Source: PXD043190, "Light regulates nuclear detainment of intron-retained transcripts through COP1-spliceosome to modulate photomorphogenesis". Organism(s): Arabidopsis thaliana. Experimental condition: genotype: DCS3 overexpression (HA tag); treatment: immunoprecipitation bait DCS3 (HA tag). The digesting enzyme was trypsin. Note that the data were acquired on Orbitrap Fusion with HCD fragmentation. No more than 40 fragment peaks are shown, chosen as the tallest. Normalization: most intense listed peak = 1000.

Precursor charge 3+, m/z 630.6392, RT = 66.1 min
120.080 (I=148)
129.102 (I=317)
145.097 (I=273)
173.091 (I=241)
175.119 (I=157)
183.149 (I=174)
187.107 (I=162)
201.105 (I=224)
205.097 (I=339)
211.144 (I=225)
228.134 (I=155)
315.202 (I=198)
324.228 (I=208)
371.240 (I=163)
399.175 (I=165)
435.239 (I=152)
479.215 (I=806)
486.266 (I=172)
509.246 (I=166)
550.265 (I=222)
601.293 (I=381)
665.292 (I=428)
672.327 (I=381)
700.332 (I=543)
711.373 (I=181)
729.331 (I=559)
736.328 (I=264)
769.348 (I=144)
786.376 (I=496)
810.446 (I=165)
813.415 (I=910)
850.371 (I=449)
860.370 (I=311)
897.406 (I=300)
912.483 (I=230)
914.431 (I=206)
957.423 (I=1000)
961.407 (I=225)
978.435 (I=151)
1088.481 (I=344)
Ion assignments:
175.119,y1
324.228,int PII
371.240,y3-CH4SO
435.239,y3
486.266,y4-CH4SO
550.265,y4
601.293,y5-CH4SO
665.292,y5
672.327,y6-CH4SO
700.332,b6
736.328,y6
786.376,y7-CH4SO
813.415,b7
850.371,y7
912.483,b8
914.431,y8-CH4SO
961.407,y8-NH3
978.435,y8
Best match: DDMKPIIVQNADDIM[+15.9949]R (0.99)
Error: -3.4 ppm
Bonds covered: 9 of 15
Precursor neutral mass: 1888.896 Da
Order taken from the database: D1-I6, I14-M15